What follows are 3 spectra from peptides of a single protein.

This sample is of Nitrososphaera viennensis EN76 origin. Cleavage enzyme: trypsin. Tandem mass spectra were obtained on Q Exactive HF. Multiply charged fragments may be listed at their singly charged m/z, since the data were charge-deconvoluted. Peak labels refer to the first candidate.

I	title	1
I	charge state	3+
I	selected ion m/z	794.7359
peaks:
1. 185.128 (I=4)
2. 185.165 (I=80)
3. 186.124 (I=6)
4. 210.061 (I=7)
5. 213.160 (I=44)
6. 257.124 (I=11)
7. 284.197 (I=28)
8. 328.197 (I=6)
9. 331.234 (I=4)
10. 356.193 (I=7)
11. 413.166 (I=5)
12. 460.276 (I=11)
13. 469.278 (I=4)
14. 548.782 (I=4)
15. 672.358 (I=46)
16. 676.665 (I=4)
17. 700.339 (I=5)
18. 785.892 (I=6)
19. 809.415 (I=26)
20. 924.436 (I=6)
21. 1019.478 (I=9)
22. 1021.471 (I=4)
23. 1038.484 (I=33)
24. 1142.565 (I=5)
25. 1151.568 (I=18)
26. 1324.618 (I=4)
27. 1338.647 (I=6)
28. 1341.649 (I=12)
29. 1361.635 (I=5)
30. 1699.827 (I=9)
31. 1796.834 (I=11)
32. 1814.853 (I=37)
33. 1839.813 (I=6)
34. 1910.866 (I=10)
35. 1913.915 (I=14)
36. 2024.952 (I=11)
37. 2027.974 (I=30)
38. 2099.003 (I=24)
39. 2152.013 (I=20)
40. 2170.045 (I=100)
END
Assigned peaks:
internal IA 185.13
a2 185.17
b2 213.16
internal AAN 257.12
b3 284.20
y3 331.23
internal AANV 356.19
internal PDEA 413.17
y4 460.28
b5 469.28
y6 672.36
y18^3+ 700.34
y13^2+ 785.89
y7 809.42
y8 924.44
y9 1038.48
y10 1151.57
y11-17 1324.62
y11 1341.65
y14 1699.83
y15-18 1796.83
y15 1814.85
y16 1913.92
y17 2027.97
y18 2099.00
y19-18 2152.01
y19 2170.05
Peptide: VIAANVDETKW(kyn)INDHPDEALK
Match confidence: very likely
Not ruled out: none close

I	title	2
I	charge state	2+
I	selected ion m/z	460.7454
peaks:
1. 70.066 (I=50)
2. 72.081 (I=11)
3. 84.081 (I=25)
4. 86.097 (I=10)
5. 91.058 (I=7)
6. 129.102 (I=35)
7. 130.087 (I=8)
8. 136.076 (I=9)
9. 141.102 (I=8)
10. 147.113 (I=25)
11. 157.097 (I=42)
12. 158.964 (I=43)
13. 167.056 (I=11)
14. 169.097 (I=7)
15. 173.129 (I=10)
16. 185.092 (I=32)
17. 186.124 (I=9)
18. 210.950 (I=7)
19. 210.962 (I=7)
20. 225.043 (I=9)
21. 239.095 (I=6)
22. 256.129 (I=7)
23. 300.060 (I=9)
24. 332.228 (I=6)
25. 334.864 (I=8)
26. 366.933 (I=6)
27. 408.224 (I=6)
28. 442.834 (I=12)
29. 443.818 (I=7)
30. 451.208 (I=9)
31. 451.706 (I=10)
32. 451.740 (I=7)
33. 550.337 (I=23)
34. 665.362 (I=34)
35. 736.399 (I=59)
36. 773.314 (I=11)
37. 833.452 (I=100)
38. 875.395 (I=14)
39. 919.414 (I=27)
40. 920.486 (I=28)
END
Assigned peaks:
P immonium 70.07
K-17 immonium 84.08
y1-18 129.10
y1-17 130.09
internal PA-28 141.10
y1 147.11
a2 157.10
internal PA 169.10
b2 185.09
internal GK 186.12
b3 256.13
y3 332.23
y8-18^2+ 408.22
precursor-18^2+ 451.74
y5 550.34
y6 665.36
y7 736.40
y8 833.45
precursor 920.49
Peptide: SPADFAGKK
Match confidence: near certain
Not ruled out: none close

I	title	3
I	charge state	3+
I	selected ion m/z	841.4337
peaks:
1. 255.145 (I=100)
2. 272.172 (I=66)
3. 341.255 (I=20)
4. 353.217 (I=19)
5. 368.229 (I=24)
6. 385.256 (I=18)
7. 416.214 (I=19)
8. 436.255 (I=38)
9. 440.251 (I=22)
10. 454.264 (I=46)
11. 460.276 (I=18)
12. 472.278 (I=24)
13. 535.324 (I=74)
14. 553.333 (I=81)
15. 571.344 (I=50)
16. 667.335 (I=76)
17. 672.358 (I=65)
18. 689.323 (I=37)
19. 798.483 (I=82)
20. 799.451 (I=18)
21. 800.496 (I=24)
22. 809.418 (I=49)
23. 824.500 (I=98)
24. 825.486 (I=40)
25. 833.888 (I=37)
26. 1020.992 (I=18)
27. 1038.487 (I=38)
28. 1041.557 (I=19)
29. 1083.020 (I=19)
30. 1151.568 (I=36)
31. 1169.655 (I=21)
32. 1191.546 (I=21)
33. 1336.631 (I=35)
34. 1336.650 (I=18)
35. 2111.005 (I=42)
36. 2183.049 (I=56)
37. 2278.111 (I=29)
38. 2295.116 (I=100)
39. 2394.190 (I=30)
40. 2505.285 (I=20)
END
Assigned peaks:
b3 341.26
y4 460.28
y6 672.36
y7 809.42
y9 1038.49
b10 1041.56
y19-17^2+ 1083.02
y10 1151.57
b11 1169.66
y18 2111.01
y20-17 2278.11
y20 2295.12
y21 2394.19
Peptide: KVIAANVDETKW(ox)INDHPDEALK
Match confidence: very likely
Not ruled out: none close

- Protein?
  ABC uptake transporter, substrate-binding protein (NVIE_024150, A0A060HND3).

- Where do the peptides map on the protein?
  SPADFAGKK (151-159), KVIAANVDETKWINDHPDEALK (265-286), VIAANVDETKWINDHPDEALK (266-286).

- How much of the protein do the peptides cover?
  In residues: 31 of 364, or 9%.